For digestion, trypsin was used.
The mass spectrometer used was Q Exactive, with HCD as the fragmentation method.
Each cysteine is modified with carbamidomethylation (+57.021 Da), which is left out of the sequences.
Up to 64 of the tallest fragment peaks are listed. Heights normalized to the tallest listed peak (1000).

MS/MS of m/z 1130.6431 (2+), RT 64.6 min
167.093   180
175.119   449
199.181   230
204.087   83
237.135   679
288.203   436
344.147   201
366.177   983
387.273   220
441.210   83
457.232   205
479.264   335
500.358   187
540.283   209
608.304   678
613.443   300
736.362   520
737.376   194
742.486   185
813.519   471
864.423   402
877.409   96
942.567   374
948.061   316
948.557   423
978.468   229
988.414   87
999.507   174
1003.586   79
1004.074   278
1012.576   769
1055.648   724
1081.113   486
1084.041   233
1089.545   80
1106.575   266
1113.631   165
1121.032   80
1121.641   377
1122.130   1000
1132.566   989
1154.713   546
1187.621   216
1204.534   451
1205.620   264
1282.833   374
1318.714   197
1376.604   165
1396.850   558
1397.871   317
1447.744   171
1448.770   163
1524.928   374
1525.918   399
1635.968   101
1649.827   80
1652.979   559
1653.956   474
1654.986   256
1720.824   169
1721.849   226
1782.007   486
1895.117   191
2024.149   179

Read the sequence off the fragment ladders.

Precursor m/z 1130.6431 at 2+ works out to 2259.272 Da neutral mass.

For the y series, read from the C-terminus and start from water plus a proton (19.018):
y1 175.119: +156.101 = R
y2 288.203: +113.084 = L/I
y3 387.273: +99.070 = V
y4 500.358: +113.085 = L/I
y5 613.443: +113.085 = L/I
y6 742.486: +129.043 = E
y7 813.519: +71.033 = A
y8 942.567: +129.048 = E
y9 1055.648: +113.081 = L/I
y10 1154.713: +99.065 = V
y12 1396.850: +242.137 = a gap consistent with E + L/I, or K + N
y13 1524.928: +128.078 = Q
y14 1652.979: +128.051 = Q
y15 1782.007: +129.028 = E
y17 2024.149: +242.142 = a gap consistent with E + L/I, or K + N
MH+ exceeds the last y ion by 236.13, corresponding to a gap consistent with H + V

b series, N-terminal end first, starting from the mass of a proton (1.007):
b2 237.135: +236.128 = a gap consistent with H + V
b3 366.177: +129.042 = E
b4 479.264: +113.087 = L/I
b5 608.304: +129.040 = E
b6 736.362: +128.058 = Q
b7 864.423: +128.061 = Q
b8 978.468: +114.045 = N
b9 1106.575: +128.107 = K
b11 1318.714: +212.139 = a gap consistent with L/I + V
b12 1447.744: +129.030 = E

Result: {236.128}ELEQQNKVLEAELLVLR, incomplete where a mass is shown. Any L could be I.

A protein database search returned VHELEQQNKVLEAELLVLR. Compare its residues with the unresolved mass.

VH accounts for the 236.128 gap (calc. 236.127).
Calculated mass 2259.259 Da; observed 2259.272 Da.

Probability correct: 99%
Annotated peaks: 175.119 y1; 288.203 y2; 387.273 y3; 500.358 y4; 613.443 y5; 742.486 y6; 813.519 y7; 942.567 y8; 1055.648 y9; 1154.713 y10; 1282.833 y11; 1396.850 y12; 1524.928 y13; 1652.979 y14; 1782.007 y15; 1895.117 y16; 948.061 y16++; 2024.149 y17; 1012.576 y17++; 1081.113 y18++; 237.135 b2; 366.177 b3; 479.264 b4; 608.304 b5; 736.362 b6; 864.423 b7; 978.468 b8; 1106.575 b9; 1205.620 b10; 1318.714 b11; 1447.744 b12; 1635.968 y14-NH3; 1003.586 y17-H2O++; 1004.074 y17-NH3++; 1089.545 b9-NH3; 1187.621 b10-H2O; 1121.641 parent-H2O++; 1122.130 parent-NH3++; 948.557 y16++ 13C